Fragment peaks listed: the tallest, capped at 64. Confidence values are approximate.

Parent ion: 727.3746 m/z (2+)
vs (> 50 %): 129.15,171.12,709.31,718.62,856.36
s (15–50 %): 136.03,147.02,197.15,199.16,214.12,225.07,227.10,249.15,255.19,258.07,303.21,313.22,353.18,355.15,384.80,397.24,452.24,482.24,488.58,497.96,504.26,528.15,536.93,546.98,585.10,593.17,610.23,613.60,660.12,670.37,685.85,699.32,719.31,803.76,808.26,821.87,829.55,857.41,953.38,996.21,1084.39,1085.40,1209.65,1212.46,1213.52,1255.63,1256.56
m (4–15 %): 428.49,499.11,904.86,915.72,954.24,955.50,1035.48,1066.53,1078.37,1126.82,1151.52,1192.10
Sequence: QLQEVFENYRK - 99%
PTMs: none
Theoretical neutral mass: 1452.7361 Da
Precursor error: -1.0 ppm
Explained intensity: 38%
Cleavages seen: 7 of 10
Neutral mass: 1452.735 Da
Order not shown by the fragments: Q1-L2, E7-Y9
Peak annotations:
m/z 147.02: y1
m/z 303.21: y2
m/z 709.31: y5
m/z 355.15: y5²⁺
m/z 856.36: y6
m/z 955.50: y7
m/z 1084.39: y8
m/z 1212.46: y9
m/z 1151.52: b9
m/z 129.15: y1-H2O
m/z 1066.53: y8-H2O
m/z 225.07: b2-NH3
m/z 353.18: b3-NH3
m/z 482.24: b4-NH3
m/z 214.12: a2
m/z 718.62: precursor-H2O²⁺
m/z 719.31: precursor-NH3²⁺
m/z 136.03: Imm-Y
m/z 857.41: y6+i
m/z 1213.52: y9+i

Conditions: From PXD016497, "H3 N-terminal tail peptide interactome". The material is from Xenopus laevis. Conditions of this sample: material: egg extract; extract: biotinylated H3.3 N-terminal tail peptide pull-down, streptavidin beads. The digesting enzyme was trypsin. The mass spectrometer used was Orbitrap Fusion, with HCD as the fragmentation method. Fragment masses are of low resolution, good to about 0.5 m/z.